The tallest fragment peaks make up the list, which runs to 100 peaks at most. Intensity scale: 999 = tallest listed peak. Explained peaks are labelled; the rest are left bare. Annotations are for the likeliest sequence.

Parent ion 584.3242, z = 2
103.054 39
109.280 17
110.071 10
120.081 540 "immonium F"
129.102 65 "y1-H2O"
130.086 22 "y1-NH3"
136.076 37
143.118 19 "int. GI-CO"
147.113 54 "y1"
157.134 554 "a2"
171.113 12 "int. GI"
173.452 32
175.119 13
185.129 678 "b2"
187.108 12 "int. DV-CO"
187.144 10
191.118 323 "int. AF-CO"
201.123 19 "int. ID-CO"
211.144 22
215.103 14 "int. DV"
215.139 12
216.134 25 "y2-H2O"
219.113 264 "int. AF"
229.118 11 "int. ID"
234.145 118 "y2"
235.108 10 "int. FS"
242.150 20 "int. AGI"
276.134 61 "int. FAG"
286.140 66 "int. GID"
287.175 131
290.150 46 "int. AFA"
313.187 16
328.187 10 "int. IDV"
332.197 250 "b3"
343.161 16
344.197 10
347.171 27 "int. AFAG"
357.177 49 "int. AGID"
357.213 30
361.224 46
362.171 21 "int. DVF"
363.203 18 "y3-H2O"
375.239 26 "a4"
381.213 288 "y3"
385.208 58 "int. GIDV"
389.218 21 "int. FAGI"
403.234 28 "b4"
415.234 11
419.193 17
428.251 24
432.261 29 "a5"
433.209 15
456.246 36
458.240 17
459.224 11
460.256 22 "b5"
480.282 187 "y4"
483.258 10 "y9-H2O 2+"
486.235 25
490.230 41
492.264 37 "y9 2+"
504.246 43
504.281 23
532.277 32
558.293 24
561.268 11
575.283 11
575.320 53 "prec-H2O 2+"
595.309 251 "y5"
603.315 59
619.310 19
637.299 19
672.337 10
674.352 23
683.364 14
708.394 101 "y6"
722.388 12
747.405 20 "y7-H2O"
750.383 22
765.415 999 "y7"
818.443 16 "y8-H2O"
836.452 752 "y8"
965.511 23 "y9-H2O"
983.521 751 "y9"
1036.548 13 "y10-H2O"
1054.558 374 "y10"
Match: IAFAGIDVFSK
P(correct): 99%
Modifications: none; Formula: C56H86N12O15; Calculated mass: 1166.6336 Da; Mass error: +0.2 ppm; Intensity explained: 88%; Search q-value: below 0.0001; Stretches of unproven order: none

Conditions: Species in the dataset: Sulfurospirillum multivorans and Sulfurospirillum cavolei NBRC 109482. The digestion used trypsin. Instrument and fragmentation method: Orbitrap Fusion, HCD.